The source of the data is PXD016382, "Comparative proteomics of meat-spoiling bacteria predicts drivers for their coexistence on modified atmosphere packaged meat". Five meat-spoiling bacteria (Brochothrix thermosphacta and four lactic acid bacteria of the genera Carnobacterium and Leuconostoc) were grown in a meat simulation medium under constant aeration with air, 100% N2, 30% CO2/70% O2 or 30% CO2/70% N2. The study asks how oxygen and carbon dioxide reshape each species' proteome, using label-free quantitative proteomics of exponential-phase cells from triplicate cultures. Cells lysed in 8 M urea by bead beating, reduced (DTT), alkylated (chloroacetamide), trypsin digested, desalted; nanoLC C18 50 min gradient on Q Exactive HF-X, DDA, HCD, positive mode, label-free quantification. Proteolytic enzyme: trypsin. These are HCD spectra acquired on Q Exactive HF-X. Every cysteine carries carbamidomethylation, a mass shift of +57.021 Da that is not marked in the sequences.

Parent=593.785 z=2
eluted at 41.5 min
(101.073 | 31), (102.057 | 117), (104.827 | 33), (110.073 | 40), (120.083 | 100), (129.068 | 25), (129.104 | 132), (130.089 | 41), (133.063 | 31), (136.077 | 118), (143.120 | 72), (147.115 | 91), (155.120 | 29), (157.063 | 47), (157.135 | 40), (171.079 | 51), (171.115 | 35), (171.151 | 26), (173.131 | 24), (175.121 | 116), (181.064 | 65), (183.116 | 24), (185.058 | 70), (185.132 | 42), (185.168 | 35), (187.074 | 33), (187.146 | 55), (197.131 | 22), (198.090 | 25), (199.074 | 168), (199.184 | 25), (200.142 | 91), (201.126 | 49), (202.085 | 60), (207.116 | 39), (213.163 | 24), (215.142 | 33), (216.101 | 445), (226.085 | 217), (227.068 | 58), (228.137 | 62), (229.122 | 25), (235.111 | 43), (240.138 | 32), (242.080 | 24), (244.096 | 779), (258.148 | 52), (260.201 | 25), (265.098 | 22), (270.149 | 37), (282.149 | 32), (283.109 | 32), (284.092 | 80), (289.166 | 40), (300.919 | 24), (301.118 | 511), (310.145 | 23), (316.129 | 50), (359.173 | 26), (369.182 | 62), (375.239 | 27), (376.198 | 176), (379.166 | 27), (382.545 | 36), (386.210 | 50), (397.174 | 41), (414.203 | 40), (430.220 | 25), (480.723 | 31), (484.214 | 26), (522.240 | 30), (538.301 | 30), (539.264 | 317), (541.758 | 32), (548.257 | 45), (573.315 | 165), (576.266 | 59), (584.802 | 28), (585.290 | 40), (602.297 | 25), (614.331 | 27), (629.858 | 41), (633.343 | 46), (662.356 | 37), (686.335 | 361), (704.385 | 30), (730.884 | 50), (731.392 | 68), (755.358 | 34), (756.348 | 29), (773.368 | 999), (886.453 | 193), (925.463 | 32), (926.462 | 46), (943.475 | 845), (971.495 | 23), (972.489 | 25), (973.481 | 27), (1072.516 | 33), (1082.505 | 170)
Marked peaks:
- 175.121: y1 +R
- 289.166: y2 +N
- 376.198: y3 +S
- 539.264: y4 +Y
- 686.335: y5 +F
- 773.368: y6 +S
- 886.453: y7 +L
- 943.475: y8 +G
- 1072.516: y9 +E
- 244.096: b2 +NE
- 301.118: b3 +G
- 414.203: b4 +L
- 359.173: y3-NH3
- 522.240: y4-NH3
- 755.358: y6-H2O
- 756.348: y6-NH3
- 925.463: y8-H2O
- 226.085: b2-H2O
- 227.068: b2-NH3
- 283.109: b3-H2O
- 284.092: b3-NH3
- 397.174: b4-NH3
- 484.214: b5-NH3
- 216.101: a2
- 386.210: a4
- 143.120: GL-CO internal
- 171.115: GL internal
- 173.131: LS-CO internal
- 183.116: LS-H2O internal
- 187.074: EG internal
- 201.126: LS internal
- 202.085: SN internal
- 207.116: SF-CO internal
- 235.111: SF internal
- 240.138: GLS-H2O internal
- 258.148: GLS internal
- 102.057: imm. E
- 120.083: imm. F
- 136.077: imm. Y
Best hit: NEGLSFYSNR
P(correct): 0.99
Molecular formula: C51H75N15O18 | Calculated monoisotopic mass: 1185.5415 Da | Bonds covered: 9 of 9 | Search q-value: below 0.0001 | Order not fixed by the main ion series: none